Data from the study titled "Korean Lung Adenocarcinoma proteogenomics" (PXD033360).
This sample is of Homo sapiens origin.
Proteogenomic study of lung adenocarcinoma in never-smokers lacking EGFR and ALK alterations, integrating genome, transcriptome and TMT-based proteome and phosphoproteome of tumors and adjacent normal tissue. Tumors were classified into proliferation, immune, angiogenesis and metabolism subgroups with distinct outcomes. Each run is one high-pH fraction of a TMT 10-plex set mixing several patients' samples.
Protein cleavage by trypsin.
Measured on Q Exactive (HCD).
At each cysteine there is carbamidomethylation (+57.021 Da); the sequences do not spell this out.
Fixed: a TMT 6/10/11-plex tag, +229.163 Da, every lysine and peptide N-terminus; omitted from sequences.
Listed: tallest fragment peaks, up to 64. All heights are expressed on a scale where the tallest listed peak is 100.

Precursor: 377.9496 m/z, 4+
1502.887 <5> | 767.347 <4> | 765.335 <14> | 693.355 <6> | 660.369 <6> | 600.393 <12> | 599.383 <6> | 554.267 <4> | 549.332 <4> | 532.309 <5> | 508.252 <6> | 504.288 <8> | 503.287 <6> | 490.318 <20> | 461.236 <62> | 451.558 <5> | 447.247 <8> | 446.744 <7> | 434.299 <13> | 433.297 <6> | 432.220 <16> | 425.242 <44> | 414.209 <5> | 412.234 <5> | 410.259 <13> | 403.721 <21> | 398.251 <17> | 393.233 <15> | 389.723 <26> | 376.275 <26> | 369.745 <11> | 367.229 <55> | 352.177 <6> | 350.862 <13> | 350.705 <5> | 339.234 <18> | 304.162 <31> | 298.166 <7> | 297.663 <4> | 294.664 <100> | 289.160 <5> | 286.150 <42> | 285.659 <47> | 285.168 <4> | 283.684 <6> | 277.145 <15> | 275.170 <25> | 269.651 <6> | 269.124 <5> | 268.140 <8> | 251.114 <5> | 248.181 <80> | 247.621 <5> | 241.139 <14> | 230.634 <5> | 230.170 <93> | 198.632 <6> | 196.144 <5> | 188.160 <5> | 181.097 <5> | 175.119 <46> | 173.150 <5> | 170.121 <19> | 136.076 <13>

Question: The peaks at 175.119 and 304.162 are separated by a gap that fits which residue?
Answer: A residue mass of 129.043, that of glutamate (E), matches the observed gap of 129.043.

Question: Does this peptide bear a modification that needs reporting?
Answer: None.

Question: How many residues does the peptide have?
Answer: 9 residues.

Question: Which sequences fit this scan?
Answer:
* YRQEDQRER: very strong, 99%

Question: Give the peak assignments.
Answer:
| m/z | ion |
|---|---|
| 175.119 | y1 |
| 304.162 | y2 |
| 230.634 | y3++ |
| 294.664 | y4++ |
| 352.177 | y5++ |
| 393.233 | b1 |
| 549.332 | b2 |
| 275.170 | b2++ |
| 403.721 | b4++ |
| 461.236 | b5++ |
| 286.150 | y2-H2O |
| 285.659 | y4-H2O++ |
| 532.309 | b2-NH3 |
| 660.369 | b3-NH3 |
| 414.209 | internal RQE |
| 136.076 | immonium Y |
| 230.170 | whole tag |

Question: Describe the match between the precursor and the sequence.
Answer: Error in ppm: -0.1 (calculated m/z 377.9496).

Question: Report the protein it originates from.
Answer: ATP-sensitive inward rectifier potassium channel 15 (KCNJ15, Q99712), residues 355 to 363.

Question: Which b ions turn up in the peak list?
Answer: b1, b2, b4 and b5.

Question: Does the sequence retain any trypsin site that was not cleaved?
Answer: The count is 2, after R2 and R7.